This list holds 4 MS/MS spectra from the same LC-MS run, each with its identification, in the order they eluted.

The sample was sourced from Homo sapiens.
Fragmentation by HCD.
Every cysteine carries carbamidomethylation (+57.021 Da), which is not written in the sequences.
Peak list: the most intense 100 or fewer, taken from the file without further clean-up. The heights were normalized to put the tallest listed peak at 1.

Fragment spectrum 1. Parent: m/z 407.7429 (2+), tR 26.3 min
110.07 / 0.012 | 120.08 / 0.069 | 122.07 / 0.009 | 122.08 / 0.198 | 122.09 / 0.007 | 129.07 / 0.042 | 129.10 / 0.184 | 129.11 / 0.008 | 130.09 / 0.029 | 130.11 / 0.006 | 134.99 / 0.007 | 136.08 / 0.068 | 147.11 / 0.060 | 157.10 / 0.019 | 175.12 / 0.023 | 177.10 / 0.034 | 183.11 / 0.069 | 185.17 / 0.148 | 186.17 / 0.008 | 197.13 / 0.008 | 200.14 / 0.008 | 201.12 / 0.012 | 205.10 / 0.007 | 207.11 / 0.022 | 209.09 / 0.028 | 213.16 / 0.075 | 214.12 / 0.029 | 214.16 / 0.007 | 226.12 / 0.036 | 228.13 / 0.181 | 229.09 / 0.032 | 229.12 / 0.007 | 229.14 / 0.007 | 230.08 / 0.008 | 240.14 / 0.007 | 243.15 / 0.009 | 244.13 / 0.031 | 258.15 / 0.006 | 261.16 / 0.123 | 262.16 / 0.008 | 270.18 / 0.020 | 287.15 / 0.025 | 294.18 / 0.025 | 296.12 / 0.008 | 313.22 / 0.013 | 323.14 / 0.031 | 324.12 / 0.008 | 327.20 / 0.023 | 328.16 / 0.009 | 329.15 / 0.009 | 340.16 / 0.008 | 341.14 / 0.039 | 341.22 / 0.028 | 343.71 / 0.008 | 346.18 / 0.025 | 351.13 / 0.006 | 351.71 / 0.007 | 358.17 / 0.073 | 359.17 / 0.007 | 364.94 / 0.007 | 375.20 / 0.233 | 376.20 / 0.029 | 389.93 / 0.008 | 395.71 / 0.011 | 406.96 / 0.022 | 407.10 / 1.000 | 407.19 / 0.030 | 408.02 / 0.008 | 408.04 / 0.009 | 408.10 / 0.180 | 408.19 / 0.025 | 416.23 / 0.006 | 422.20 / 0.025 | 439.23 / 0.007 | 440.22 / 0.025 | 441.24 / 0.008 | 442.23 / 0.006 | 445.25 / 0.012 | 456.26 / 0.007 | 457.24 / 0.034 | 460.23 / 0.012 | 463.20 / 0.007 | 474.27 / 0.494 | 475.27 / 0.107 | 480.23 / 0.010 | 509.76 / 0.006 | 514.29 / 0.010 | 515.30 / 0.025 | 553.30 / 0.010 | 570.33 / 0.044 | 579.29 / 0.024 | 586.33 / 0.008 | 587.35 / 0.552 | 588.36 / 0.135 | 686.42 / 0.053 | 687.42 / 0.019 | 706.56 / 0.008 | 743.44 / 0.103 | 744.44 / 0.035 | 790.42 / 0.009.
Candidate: AGVIVNNK
Match probability: 99%
Alternative assignments: n/a
What each peak is: 129.07 (b2), 129.10 (y1-H2O), 130.09 (y1-NH3), 130.11 (y1-H2O M+1), 147.11 (y1), 157.10 (int GV), 185.17 (int VI-CO), 186.17 (int VI-CO M+1), 200.14 (a3), 213.16 (int VI), 214.12 (int VN), 214.16 (int VI M+1), 228.13 (b3), 229.09 (int NN), 229.14 (b3 M+1), 243.15 (y2-H2O), 244.13 (y2-NH3), 261.16 (y2), 262.16 (y2 M+1), 270.18 (int GVI), 294.18 (y5²⁺), 313.22 (a4), 327.20 (int IVN), 328.16 (int VNN), 341.22 (b4), 343.71 (y6²⁺), 358.17 (y3-NH3), 359.17 (y3-NH3 M+1), 375.20 (y3), 376.20 (y3 M+1), 441.24 (int IVNN), 456.26 (y4-H2O), 457.24 (y4-NH3), 474.27 (y4), 475.27 (y4 M+1), 570.33 (y5-NH3), 587.35 (y5), 588.36 (y5 M+1), 686.42 (y6), 687.42 (y6 M+1), 743.44 (y7), 744.44 (y7 M+1)

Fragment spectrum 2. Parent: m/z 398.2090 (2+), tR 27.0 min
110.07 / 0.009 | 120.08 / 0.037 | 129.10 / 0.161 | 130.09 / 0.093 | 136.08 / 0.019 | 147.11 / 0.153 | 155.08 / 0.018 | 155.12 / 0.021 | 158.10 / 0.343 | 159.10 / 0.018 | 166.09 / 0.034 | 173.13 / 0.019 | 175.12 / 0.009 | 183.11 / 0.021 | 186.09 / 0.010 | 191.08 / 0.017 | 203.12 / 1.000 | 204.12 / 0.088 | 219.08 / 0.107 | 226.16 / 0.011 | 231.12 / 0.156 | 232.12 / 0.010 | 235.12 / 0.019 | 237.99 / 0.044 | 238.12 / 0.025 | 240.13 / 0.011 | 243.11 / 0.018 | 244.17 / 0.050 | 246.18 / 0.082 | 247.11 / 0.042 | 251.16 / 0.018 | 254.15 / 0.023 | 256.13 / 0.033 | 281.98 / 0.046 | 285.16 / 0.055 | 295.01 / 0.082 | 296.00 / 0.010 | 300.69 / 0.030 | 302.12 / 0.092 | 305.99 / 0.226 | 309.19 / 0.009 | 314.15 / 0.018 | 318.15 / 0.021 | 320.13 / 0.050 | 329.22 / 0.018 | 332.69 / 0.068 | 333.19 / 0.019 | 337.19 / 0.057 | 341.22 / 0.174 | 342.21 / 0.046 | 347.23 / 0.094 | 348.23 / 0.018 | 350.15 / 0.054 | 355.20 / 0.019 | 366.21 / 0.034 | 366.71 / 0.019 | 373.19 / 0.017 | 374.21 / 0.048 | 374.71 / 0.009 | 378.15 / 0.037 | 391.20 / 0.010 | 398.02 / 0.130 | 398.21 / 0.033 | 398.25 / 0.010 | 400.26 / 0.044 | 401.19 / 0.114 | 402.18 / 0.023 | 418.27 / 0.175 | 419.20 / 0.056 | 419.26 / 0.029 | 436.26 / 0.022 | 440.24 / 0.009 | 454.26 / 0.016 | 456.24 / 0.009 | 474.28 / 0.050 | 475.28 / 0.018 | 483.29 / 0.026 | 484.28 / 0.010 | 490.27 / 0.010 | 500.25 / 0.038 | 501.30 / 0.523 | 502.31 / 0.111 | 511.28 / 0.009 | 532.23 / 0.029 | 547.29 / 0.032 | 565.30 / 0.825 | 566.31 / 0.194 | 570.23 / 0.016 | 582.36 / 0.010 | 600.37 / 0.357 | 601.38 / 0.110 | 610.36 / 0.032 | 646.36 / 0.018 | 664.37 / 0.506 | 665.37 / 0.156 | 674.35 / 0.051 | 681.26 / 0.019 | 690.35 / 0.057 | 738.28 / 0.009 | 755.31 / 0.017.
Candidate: MVM[+15.9949]ATVK
Match probability: 99%
Alternative assignments: n/a
What each peak is: 129.10 (y1-H2O), 130.09 (y1-NH3), 147.11 (y1), 191.08 (int M[+15.9949]A-CO), 203.12 (a2), 204.12 (a2 M+1), 219.08 (int M[+15.9949]A), 231.12 (b2), 232.12 (b2 M+1), 246.18 (y2), 247.11 (int VM[+15.9949]), 300.69 (y6-CH4SO²⁺), 302.12 (int M[+15.9949]AT-H2O), 314.15 (b3-CH4SO), 318.15 (int VM[+15.9949]A), 320.13 (int M[+15.9949]AT), 329.22 (y3-H2O), 332.69 (y6²⁺), 333.19 (y6²⁺ M+1), 347.23 (y3), 348.23 (y3 M+1), 366.21 (prec-CH4SO²⁺), 366.71 (prec-CH4SO²⁺ M+1), 378.15 (b3), 398.21 (prec²⁺), 400.26 (y4-H2O), 418.27 (y4), 419.20 (int VM[+15.9949]AT), 501.30 (y5-CH4SO), 502.31 (y5-CH4SO M+1), 532.23 (b5-H2O), 547.29 (y5-H2O), 565.30 (y5), 566.31 (y5 M+1), 600.37 (y6-CH4SO), 601.38 (y6-CH4SO M+1), 646.36 (y6-H2O), 664.37 (y6), 665.37 (y6 M+1)

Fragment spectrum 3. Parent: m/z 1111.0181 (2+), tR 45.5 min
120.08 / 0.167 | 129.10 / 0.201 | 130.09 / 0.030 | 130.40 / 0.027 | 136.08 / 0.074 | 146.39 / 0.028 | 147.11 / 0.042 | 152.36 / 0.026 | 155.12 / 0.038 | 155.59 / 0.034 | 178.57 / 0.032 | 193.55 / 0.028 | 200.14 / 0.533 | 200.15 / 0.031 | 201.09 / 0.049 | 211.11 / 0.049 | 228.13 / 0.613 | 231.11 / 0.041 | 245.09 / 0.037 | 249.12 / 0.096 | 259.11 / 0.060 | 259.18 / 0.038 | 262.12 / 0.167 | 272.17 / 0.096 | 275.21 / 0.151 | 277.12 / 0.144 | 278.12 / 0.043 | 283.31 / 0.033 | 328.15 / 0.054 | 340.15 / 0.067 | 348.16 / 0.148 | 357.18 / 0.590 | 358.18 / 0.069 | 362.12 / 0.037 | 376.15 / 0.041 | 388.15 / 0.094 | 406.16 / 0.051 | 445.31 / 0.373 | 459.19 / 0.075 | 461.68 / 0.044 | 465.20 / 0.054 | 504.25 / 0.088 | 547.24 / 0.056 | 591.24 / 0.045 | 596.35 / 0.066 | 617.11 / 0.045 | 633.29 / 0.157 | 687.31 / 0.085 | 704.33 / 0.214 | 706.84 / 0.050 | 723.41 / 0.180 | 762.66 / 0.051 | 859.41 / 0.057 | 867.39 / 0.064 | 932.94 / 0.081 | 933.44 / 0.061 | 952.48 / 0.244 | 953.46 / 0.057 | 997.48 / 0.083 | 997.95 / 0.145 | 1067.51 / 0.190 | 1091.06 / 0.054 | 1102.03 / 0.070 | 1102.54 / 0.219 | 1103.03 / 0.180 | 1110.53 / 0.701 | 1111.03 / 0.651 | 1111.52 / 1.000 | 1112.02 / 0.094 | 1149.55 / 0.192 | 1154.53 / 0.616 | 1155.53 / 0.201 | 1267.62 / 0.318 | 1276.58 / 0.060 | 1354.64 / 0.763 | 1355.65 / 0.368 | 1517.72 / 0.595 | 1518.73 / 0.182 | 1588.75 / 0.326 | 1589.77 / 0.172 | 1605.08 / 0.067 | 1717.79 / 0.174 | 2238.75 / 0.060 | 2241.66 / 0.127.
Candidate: NIEFEAYSLSDNDYDGIKK
Match probability: 99%
Alternative assignments: n/a
What each peak is: 120.08 (immonium F), 129.10 (y1-H2O), 130.09 (y1-NH3), 136.08 (immonium Y), 147.11 (y1), 200.14 (a2), 201.09 (int EA), 211.11 (b2-NH3), 228.13 (b2), 249.12 (int EF-CO), 259.11 (int EF-H2O), 275.21 (y2), 277.12 (int EF), 340.15 (b3-NH3), 348.16 (int FEA), 357.18 (b3), 358.18 (b3 M+1), 388.15 (int EFE-H2O), 406.16 (int EFE), 445.31 (y4), 504.25 (b4), 633.29 (b5), 687.31 (b6-NH3), 704.33 (b6), 723.41 (y6), 859.41 (y15²⁺), 867.39 (b7), 932.94 (y16²⁺), 933.44 (y16²⁺ M+1), 952.48 (y8), 1067.51 (b9), 1102.03 (prec-H2O²⁺), 1111.03 (prec²⁺), 1154.53 (b10), 1155.53 (b10 M+1), 1267.62 (y11), 1354.64 (y12), 1355.65 (y12 M+1), 1517.72 (y13), 1518.73 (y13 M+1), 1588.75 (y14), 1717.79 (y15)

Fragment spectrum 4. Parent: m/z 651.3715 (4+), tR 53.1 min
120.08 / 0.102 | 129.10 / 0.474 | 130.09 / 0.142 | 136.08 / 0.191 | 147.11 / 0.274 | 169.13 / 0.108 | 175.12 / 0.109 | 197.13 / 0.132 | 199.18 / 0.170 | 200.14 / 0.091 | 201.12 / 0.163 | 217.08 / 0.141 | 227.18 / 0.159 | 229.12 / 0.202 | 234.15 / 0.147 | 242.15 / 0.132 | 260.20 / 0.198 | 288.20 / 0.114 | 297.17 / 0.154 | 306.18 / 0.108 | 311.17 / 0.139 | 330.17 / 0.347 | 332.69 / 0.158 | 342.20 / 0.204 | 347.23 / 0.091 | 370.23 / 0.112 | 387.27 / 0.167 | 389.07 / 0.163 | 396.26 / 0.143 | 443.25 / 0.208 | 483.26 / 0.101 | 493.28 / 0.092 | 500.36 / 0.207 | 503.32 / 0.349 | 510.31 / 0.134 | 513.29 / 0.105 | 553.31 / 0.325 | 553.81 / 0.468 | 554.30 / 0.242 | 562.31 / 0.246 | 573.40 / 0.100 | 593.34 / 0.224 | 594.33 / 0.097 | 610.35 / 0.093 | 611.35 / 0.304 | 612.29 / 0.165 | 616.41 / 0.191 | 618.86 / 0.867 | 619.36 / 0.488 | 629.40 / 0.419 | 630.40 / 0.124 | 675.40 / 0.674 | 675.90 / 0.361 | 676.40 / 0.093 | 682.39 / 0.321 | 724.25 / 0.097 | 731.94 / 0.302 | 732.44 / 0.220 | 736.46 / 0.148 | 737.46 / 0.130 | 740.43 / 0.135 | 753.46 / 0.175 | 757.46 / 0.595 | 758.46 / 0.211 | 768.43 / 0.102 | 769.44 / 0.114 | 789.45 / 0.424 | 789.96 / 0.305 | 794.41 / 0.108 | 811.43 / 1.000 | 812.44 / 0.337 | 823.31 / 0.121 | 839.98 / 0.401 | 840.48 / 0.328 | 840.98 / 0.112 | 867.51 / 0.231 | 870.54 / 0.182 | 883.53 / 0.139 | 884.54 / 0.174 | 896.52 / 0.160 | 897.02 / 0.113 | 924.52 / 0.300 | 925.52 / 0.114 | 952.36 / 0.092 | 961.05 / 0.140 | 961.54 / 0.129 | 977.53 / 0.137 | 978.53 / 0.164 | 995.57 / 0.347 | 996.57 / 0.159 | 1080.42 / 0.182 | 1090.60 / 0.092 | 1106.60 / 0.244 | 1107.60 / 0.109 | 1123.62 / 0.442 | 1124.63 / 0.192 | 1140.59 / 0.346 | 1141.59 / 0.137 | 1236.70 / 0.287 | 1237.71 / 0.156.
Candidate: KAPVNTAELTDLLIQQNHIGSVIK
Match probability: 99%
Alternative assignments: n/a
What each peak is: 129.10 (y1-H2O), 130.09 (y1-NH3), 147.11 (y1), 169.13 (int PV-CO), 197.13 (int PV), 199.18 (int LL-CO), 200.14 (b2), 201.12 (int DL-CO), 217.08 (int TD), 227.18 (int LL), 229.12 (int DL), 242.15 (int IQ), 260.20 (y2), 297.17 (b6-H2O²⁺), 306.18 (b6²⁺), 311.17 (int PVN), 330.17 (int LTD), 332.69 (b7-H2O²⁺), 342.20 (int DLL), 396.26 (b4), 443.25 (int LTDL), 483.26 (int PVNTA), 493.28 (b5-NH3), 503.32 (y5), 510.31 (b5), 513.29 (b10²⁺), 553.31 (y10-H2O²⁺), 553.81 (y10-NH3²⁺), 562.31 (y10²⁺), 593.34 (b6-H2O), 594.33 (b6-NH3), 610.35 (y11-NH3²⁺), 611.35 (b6), 616.41 (y6), 618.86 (y11²⁺), 619.36 (y11²⁺ M+1), 675.40 (y12²⁺), 675.90 (y12²⁺ M+1), 676.40 (y12²⁺ M+2), 682.39 (b7), 731.94 (y13²⁺), 732.44 (y13²⁺ M+1), 740.43 (b14²⁺), 753.46 (y7), 769.44 (y21³⁺), 789.45 (y14²⁺), 789.96 (y14²⁺ M+1), 794.41 (b8-NH3), 811.43 (b8), 812.44 (b8 M+1), 839.98 (y15²⁺), 840.48 (y15²⁺ M+1), 840.98 (y15²⁺ M+2), 867.51 (y8), 896.52 (y16²⁺), 897.02 (y16²⁺ M+1), 924.52 (b9), 925.52 (b9 M+1), 961.05 (y17²⁺), 978.53 (y9-NH3), 995.57 (y9), 996.57 (y9 M+1), 1106.60 (y10-NH3), 1107.60 (y10-NH3 M+1), 1123.62 (y10), 1124.63 (y10 M+1), 1140.59 (b11), 1141.59 (b11 M+1), 1236.70 (y11), 1237.71 (y11 M+1)